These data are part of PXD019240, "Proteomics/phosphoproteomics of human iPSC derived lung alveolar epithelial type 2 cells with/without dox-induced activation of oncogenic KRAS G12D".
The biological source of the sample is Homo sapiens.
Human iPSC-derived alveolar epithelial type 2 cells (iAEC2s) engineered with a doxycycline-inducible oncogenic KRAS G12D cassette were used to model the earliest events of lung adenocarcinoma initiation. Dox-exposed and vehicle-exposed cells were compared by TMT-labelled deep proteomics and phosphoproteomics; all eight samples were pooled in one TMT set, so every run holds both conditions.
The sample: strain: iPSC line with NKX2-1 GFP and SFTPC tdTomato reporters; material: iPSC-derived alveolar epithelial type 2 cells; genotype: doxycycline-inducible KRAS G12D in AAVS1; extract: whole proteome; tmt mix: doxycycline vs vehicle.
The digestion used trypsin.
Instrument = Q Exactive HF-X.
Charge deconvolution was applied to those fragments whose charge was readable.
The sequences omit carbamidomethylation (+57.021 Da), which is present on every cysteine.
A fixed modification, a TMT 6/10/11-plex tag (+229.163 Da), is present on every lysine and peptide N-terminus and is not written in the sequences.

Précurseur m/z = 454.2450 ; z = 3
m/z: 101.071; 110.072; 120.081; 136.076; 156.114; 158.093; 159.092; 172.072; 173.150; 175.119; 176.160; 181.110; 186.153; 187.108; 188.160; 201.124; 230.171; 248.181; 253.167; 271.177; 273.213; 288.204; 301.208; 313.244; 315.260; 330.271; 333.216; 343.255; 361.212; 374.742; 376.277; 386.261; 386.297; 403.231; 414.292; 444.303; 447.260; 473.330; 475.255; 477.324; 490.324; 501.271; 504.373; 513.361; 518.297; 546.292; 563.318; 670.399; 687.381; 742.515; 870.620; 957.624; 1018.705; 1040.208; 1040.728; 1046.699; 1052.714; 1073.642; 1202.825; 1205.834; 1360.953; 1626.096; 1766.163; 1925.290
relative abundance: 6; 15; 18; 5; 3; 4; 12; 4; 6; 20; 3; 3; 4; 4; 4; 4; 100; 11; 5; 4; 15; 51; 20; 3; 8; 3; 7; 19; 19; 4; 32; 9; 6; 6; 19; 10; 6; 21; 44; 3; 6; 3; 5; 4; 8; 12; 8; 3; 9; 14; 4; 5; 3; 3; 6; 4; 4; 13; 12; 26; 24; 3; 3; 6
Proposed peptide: MNAQGNLDLR - 0.99
Modified residues: only the fixed ones
Chemical formula: C53[13C]4H98N17[15N]O18S
Calculated mass: 1359.7132 Da
Bonds covered: 7 of 9
From protein: Supervillin (SVIL, O95425)
Residues: 1023-1032
Protein's organism: Homo sapiens
Interpreted peaks:
| m/z | ion |
|---|---|
| 175.119 | y1 +R |
| 288.204 | y2 +L |
| 403.231 | y3 +D |
| 687.381 | y6 +GNL |
| 361.212 | b1 +M |
| 475.255 | b2 +N |
| 546.292 | b3 +A |
| 158.093 | y1-17 |
| 271.177 | y2-17 |
| 333.216 | a1 |
| 447.260 | a2 |
| 518.297 | a3 |
| 101.071 | immonium Q |
| 230.171 | tag ion |